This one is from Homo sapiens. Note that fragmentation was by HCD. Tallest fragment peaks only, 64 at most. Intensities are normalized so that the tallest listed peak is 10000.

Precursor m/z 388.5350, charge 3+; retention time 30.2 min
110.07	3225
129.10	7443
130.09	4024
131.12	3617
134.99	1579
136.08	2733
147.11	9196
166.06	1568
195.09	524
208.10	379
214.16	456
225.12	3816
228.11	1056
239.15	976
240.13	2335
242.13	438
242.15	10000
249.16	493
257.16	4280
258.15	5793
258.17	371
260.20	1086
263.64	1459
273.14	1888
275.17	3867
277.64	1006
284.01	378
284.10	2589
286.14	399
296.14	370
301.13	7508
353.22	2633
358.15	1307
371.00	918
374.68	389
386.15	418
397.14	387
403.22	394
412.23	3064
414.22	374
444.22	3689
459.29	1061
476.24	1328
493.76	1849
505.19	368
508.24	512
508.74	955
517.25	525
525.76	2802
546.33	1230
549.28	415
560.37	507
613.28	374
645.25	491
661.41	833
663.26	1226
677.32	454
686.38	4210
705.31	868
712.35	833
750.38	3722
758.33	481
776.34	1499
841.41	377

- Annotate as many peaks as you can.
  y1+ (147.11) | y2+ (275.17) | y4+ (459.29) | y5+ (546.33) | y7+ (750.38) | y8++ (444.22) | y9++ (525.76) | b3+ (414.22) | b6+ (705.31) | b7+ (776.34) | y1-H2O+ (129.10) | y1-NH3+ (130.09) | y2-H2O+ (257.16) | y2-NH3+ (258.15) | y7-CH4SO+ (686.38) | y8-CH4SO++ (412.23) | y9-CH4SO++ (493.76) | y9-NH3++ (517.25) | b7-CH4SO+ (712.35) | b7-H2O+ (758.33) | a2+ (249.16) | YHG internal (358.15) | YHGM[Oxidation] internal (505.19) | Imm-H (110.07) | Imm-Y (136.08)

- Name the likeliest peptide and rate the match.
  IYHGM[Oxidation]SALQK [99%]

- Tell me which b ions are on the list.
  b3, b6 and b7.

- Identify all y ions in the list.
  y1, y2, y4, y5, y7, y8 and y9.

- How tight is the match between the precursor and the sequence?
  Calculation gives m/z 388.5341, hence an error of +2.3 ppm.

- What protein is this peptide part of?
  Chromodomain-helicase-DNA-binding protein 1-like (CHD1L, Q86WJ1), residues 278 to 287.